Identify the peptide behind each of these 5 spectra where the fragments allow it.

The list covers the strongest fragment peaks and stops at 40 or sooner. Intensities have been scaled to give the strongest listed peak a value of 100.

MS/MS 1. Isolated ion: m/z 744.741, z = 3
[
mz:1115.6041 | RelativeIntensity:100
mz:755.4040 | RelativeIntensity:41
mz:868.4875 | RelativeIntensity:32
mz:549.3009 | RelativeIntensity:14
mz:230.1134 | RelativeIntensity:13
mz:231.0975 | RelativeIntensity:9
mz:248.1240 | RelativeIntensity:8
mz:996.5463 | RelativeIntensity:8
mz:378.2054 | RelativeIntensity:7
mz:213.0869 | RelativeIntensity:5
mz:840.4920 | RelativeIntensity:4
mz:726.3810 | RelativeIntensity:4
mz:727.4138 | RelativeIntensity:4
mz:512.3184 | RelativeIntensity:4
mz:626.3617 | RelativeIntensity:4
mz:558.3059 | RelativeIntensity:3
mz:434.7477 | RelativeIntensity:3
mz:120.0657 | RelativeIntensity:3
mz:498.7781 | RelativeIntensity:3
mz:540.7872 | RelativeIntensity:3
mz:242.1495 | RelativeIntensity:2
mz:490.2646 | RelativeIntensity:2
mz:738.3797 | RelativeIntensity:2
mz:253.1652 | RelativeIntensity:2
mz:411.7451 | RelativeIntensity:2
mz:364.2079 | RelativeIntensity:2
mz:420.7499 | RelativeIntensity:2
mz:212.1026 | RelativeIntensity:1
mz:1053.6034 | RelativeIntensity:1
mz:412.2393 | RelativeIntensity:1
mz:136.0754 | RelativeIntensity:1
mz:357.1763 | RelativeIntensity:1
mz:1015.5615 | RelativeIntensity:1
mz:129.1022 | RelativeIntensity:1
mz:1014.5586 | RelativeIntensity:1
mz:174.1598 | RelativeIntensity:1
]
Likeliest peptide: unidentified

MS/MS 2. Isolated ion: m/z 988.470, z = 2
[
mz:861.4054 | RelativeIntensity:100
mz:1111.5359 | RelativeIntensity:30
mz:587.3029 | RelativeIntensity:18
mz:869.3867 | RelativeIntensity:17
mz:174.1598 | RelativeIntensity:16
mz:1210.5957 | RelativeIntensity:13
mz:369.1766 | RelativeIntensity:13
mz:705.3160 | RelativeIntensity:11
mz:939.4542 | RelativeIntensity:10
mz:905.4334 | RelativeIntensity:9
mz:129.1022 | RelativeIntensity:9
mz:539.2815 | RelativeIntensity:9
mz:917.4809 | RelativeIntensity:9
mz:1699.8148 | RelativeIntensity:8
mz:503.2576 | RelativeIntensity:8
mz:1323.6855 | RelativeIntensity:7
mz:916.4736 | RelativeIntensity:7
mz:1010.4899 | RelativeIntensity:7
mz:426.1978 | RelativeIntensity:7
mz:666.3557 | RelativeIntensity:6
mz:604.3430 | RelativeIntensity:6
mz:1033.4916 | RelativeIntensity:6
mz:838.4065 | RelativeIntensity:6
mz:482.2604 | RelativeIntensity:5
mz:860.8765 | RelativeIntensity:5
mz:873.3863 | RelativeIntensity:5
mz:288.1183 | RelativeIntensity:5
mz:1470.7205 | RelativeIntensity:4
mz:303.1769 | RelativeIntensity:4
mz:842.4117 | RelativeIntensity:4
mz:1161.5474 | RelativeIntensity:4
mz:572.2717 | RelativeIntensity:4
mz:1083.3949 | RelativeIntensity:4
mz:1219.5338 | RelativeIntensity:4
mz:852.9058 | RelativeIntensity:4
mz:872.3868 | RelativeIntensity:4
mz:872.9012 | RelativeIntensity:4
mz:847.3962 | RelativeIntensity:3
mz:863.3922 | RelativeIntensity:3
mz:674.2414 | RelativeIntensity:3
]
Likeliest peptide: TGEAFM[+15.9949]LVTATGDSTFVGR
Confidence: probable
Alternative assignments: n/a
Explained intensity: 23%
Protein: Plasma membrane ATPase (PMA1, G8BGS3)
Fragment assignments:
1111.54 → y11
1210.60 → y12
939.45 → y9
1323.69 → y13
1010.49 → y10
666.36 → y6
838.41 → y8
288.12 → b3
1470.72 → y14
847.40 → b8-H2O

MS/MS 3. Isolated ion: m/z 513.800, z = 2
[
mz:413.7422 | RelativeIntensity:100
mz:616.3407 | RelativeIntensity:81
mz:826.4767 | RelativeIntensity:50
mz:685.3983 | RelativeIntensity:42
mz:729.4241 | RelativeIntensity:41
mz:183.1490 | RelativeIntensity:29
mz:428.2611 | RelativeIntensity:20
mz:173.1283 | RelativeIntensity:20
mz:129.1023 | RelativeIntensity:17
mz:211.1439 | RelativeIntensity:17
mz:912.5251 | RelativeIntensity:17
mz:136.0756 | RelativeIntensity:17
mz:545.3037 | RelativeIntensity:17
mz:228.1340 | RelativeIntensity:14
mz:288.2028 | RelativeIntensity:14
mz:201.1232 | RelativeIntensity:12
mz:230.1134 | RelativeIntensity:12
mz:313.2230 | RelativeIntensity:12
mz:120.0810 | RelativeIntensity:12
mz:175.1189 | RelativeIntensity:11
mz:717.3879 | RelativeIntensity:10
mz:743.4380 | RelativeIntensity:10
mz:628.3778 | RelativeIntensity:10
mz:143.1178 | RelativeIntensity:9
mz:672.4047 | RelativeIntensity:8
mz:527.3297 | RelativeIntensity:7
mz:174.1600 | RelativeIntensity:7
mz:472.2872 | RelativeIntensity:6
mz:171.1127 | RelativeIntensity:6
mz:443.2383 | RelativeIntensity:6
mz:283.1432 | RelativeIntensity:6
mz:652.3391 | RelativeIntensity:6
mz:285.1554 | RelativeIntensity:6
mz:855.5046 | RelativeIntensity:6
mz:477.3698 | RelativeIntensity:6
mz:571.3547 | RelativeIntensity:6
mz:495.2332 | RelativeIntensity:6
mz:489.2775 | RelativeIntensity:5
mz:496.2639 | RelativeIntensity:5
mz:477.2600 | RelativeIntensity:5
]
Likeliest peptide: LSPLAQELR
Confidence: probable
Alternative assignments: n/a
Explained intensity: 57%
Protein: Apolipoprotein A-I (APOA1, P15497)
Fragment assignments:
413.74 → y7^2
616.34 → y5
826.48 → y7
729.42 → y6
183.15 → internal PL-CO
173.13 → a2
211.14 → internal PL
545.30 → y4
288.20 → y2
201.12 → b2
175.12 → y1

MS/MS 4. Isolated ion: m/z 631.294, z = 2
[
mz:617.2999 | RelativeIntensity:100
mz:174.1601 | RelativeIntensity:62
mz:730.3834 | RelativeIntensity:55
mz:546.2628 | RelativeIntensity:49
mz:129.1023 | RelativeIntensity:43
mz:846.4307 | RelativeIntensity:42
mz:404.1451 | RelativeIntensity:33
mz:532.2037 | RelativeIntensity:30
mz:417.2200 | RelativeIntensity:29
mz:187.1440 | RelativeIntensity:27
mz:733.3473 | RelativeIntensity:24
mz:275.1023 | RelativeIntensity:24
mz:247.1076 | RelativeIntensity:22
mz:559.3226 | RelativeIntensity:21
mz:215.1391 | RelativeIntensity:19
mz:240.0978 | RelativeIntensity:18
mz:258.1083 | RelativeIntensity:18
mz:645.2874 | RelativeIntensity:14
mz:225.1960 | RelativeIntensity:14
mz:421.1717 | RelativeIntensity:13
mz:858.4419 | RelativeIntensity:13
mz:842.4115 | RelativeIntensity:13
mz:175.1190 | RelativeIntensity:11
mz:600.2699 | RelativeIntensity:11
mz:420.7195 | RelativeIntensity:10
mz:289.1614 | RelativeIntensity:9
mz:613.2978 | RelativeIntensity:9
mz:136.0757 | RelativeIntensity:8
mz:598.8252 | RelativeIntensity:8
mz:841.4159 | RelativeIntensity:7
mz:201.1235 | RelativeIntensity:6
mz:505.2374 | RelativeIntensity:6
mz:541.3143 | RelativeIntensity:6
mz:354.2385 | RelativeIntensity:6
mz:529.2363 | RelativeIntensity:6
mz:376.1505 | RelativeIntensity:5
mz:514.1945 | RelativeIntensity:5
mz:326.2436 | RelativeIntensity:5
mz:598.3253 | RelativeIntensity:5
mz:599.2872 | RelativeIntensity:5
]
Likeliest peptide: unknown

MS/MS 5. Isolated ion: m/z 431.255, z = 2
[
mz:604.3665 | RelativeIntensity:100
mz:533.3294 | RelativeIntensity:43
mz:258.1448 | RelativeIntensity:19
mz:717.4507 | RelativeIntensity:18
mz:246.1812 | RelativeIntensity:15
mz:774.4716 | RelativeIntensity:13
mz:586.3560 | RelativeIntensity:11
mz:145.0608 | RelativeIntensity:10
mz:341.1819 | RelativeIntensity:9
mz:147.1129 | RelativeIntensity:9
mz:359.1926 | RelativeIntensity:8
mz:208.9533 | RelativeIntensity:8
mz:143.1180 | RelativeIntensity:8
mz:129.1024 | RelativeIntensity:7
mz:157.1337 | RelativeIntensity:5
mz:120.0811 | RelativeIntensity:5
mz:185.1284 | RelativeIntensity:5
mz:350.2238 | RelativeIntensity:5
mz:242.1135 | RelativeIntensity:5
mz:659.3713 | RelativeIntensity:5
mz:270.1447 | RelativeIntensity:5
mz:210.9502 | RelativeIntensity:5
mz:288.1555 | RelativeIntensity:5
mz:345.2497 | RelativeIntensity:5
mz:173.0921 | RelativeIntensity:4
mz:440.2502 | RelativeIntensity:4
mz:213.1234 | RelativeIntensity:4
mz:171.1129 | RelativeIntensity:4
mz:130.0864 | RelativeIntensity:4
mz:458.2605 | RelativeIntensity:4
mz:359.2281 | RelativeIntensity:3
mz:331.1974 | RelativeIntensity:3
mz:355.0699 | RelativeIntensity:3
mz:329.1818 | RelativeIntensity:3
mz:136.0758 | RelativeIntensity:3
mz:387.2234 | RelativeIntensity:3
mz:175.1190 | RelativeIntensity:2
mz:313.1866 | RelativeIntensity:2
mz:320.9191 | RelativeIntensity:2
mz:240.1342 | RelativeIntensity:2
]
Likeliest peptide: SGLATSVVK
Confidence: secure
Alternative assignments: n/a
Explained intensity: 83%
Protein: Opaque-phase-specific protein OP4 (CPAR2_107330, G8B8B3)
Fragment assignments:
604.37 → y6
533.33 → y5
258.14 → b3
717.45 → y7
246.18 → y2
774.47 → y8
586.36 → y6-H2O
145.06 → b2
147.11 → y1
359.19 → internal ATSV
143.12 → internal GL-CO
129.10 → y1-H2O
157.13 → internal LA-CO
185.13 → internal LA
350.22 → y7-H2O^2
270.14 → internal TSV-H2O
288.16 → internal TSV
345.25 → y3
173.09 → internal AT
171.11 → internal GL
130.09 → y1-NH3
359.23 → y7^2
329.18 → b4
387.22 → internal TSVV
240.13 → b3-H2O

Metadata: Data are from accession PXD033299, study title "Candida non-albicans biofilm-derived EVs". Sample origin: Lodderomyces parapsilosis CDC317. EVs isolated by ultrafiltration and ultracentrifugation, lysed in SDS, TCA-precipitated, SP3 bead digestion with Trypsin/Lys-C after DTT/iodoacetamide; nanoLC C18 (UltiMate 3000) with Q Exactive, data-dependent top-8. Experimental condition: strain: CDC 317 (ATCC MYA-4646); material: biofilm-derived extracellular vesicles; medium: RPMI 1640; time: 48 h biofilm; setting: biofilm in roller bottles, 37 °C. The protein sample was treated with trypsin for digestion. Data were collected on Q Exactive.